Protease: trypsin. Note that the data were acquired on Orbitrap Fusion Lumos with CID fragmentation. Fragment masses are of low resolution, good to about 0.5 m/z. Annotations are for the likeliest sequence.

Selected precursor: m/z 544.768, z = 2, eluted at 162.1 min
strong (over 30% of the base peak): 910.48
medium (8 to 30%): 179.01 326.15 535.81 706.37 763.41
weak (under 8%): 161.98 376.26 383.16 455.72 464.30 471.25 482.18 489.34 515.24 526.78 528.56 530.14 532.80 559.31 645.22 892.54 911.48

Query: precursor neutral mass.
Mass (neutral) 1087.521 Da, computed as (m/z − 1.00728) × 2.

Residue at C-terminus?
Cysteine, C.

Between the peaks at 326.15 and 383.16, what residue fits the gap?
The difference is 57.01, which corresponds to glycine (G), residue mass 57.02.

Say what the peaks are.
ion	m/z
y1	179.01
y2	326.15
y3	383.16
y4	530.14
parent-H2O++	535.81
b3	559.31
b4	706.37
b5	763.41
b6	910.48
b6 isotope	911.48

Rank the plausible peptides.
  (tmt)-LTDFGFC(cam) (confidence 99%)

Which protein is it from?
Serine/threonine-protein kinase PAK 1 (PAK1, Q13153), residues 405 to 411; the same sequence is also encoded elsewhere (other genes: 2).

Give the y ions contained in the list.
y1, y2, y3 and y4.

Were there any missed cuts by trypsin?
The peptide contains none.